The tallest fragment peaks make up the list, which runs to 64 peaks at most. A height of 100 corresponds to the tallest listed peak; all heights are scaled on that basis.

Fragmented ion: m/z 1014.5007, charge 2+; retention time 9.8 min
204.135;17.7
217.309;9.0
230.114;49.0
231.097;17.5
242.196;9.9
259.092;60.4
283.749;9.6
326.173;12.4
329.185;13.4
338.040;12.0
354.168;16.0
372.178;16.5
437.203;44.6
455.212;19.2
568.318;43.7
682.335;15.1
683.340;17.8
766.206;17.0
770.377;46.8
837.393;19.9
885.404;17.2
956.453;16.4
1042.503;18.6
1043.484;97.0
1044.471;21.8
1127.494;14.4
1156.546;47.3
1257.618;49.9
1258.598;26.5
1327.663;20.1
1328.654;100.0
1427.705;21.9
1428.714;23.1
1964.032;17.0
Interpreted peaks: y2 at 204.135, y5 at 568.318, y6 at 683.340, y7 at 770.377, y8 at 885.404, y9 at 956.453, y10 at 1043.484, y11 at 1156.546, y12 at 1257.618, y13 at 1328.654, y14 at 1427.705, b2 at 259.092, b3 at 372.178, b12 at 1258.598, b3-H2O at 354.168, b4-H2O at 455.212, b6-H2O at 682.335, b13-H2O at 1327.663, a2 at 231.097, int. TQ at 230.114, y14 isotope at 1428.714
Proposed peptide: EEITQVATISAN[+0.9840]SDHNIGK
Match probability: 0.99
Mods: deamidation on N12
Elemental formula: C84H138N24O34
Monoisotopic mass: 2026.9807 Da
Precursor error: +3.0 ppm
Intensity explained: 77%
Protein match: Chaperonin GroEL (groEL, P42383)
Protein positions: 141-159
Taxon: Helicobacter pylori
Measured neutral mass: 2026.987 Da

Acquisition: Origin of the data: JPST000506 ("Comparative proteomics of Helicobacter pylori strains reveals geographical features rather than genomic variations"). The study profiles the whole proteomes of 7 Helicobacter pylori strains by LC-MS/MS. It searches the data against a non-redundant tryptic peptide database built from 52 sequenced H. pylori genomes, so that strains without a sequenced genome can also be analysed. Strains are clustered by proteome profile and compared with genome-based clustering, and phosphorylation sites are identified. Cleaved with trypsin.